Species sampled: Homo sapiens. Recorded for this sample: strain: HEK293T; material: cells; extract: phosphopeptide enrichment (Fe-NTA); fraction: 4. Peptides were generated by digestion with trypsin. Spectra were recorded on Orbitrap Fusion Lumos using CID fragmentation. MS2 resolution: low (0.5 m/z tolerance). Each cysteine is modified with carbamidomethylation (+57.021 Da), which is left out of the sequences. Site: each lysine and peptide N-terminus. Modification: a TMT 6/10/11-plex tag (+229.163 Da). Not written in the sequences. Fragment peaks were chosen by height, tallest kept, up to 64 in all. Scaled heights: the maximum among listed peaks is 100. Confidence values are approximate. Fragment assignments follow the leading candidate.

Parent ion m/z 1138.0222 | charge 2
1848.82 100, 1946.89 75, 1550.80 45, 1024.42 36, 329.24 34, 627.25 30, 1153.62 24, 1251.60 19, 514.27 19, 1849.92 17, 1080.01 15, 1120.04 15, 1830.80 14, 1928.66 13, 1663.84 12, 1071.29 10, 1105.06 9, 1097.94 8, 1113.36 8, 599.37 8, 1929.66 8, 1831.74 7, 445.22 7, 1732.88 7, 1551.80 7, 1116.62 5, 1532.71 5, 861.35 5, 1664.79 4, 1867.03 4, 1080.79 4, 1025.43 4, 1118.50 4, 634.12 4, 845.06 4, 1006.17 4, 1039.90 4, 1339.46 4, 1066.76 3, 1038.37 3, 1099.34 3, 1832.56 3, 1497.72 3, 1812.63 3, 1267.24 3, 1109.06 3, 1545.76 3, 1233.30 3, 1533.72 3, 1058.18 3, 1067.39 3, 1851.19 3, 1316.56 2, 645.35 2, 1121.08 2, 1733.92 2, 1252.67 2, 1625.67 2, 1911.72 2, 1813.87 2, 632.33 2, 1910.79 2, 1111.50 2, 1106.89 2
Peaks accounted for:
329.24	y3
632.33	y6
861.35	y8
1024.42	y9
1550.80	y14
1663.84	y15
1830.80	y16
445.22	b2
1251.60	b9
1946.89	b15
1532.71	y14-H2O
1732.88	y16-H3PO4
1118.50	b8-H2O
1153.62	b9-H3PO4
1316.56	b10-H3PO4
1497.72	b11-H2O
1545.76	b12-H3PO4
1625.67	b12-H2O
1733.92	b14-H3PO4
1848.82	b15-H3PO4
514.27	b3-H3PO4 or y5-NH3
627.25	b4-H3PO4 or y11²⁺
1025.43	y9 13C
1551.80	y14 13C
1664.79	y15 13C
1849.92	b15-H3PO4 13C
Peptide matches:
- SQS[Phospho]LPNSLDYTQTSDPGR (confidence 90%)
- S[Phospho]QSLPNSLDYTQTSDPGR (confidence 5%)
The site of the modification is ambiguous.
Calculated mass: 2274.0368 Da
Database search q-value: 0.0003
Taxon: Homo sapiens